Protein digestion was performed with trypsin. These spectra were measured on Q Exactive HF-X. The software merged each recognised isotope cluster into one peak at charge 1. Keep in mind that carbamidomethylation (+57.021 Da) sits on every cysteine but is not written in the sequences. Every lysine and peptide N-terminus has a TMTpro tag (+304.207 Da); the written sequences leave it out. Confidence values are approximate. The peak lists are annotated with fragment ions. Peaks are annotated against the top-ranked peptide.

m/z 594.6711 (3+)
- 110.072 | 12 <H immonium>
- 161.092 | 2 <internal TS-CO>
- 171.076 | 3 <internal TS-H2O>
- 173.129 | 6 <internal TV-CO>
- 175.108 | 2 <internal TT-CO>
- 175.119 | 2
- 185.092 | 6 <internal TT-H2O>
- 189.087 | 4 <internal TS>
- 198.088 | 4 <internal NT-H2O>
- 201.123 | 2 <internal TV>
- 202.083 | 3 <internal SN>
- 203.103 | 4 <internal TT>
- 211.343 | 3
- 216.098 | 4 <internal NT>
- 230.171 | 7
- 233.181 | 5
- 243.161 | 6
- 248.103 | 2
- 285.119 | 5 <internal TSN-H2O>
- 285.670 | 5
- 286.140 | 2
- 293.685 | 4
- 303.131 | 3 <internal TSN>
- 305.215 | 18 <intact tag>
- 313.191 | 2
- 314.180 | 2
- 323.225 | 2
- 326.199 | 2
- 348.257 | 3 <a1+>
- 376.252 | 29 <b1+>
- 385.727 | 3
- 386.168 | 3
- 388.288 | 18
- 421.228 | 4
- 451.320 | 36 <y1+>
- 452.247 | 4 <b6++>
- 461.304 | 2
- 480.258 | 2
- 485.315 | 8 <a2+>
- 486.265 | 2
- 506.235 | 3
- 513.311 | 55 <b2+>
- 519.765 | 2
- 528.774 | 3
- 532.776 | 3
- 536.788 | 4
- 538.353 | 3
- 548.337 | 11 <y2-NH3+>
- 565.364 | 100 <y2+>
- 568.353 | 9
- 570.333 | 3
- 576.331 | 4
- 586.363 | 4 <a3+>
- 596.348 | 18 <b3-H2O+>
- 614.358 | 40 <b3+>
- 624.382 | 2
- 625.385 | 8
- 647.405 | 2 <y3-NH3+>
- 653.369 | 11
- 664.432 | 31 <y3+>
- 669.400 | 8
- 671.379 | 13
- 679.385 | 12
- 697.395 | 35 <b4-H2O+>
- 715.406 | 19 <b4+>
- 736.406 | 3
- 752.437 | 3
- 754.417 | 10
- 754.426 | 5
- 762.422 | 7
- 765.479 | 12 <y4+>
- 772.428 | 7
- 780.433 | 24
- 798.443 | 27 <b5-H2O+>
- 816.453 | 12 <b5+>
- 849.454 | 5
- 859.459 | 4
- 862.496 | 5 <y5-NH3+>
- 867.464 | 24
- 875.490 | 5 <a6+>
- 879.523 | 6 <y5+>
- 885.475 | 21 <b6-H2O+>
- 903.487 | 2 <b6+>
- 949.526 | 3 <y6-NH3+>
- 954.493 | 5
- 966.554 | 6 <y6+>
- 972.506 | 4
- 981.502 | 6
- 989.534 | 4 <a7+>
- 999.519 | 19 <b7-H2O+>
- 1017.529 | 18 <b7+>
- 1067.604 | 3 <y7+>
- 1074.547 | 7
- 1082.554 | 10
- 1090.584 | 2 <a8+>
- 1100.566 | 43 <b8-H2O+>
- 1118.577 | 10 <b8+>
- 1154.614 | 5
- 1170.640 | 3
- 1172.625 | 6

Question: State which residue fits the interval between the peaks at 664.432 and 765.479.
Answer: The two peaks differ by 101.047; this matches threonine (T), residue mass 101.048.

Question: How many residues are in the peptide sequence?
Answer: The peptide is 11 residues long.

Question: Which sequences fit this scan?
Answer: AHTTTSNTVNK
ID confidence: secure, 99%

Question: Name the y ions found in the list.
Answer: y1, y2, y3, y4, y5, y6 and y7.

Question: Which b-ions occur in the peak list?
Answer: b1, b2, b3, b4, b5, b6, b7 and b8.

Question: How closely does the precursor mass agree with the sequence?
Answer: Using the theoretical m/z of 594.6716, one obtains an error of -0.8 ppm.